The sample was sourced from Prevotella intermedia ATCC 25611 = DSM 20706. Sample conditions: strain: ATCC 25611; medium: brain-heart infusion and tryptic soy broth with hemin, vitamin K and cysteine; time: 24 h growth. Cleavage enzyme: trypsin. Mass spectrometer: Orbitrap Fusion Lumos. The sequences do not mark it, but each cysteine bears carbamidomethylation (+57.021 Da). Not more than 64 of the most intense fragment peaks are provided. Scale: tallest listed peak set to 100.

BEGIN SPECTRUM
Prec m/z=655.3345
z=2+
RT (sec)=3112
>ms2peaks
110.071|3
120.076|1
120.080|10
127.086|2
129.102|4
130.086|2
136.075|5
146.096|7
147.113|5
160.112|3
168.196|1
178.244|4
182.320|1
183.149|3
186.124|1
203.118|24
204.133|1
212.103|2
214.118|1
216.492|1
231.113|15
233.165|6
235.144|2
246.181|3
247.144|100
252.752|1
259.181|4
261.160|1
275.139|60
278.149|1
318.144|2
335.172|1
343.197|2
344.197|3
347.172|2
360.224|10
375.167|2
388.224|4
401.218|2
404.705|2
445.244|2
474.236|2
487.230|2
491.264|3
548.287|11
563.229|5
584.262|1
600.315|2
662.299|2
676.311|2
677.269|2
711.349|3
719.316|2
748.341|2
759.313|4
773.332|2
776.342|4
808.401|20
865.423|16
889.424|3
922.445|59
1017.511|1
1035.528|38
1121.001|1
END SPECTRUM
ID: (+26.02)-TFLGGPYGMNVK
Confidence: fair, 65%
Other possibilities: nothing close
Precursor neutral mass: 1308.654 Da
What each peak is:
- immonium F, 120.080
- y1-18, 129.102
- y1-17, 130.086
- immonium Y, 136.075
- y1, 147.113
- int NV-28, 186.124
- int GGP, 212.103
- int NV, 214.118
- int FL-28, 233.165
- y2, 246.181
- a2, 247.144
- int FL, 261.160
- b2, 275.139
- int GPY, 318.144
- y3-17, 343.197
- y3, 360.224
- int GGPY, 375.167
- b3, 388.224
- y7^2+, 404.705
- b4, 445.244
- y4-17, 474.236
- y4, 491.264
- y5, 548.287
- int PYGMN, 563.229
- int PYGMNV, 662.299
- y6, 711.349
- y7, 808.401
- y8, 865.423
- y9, 922.445
- y10, 1035.528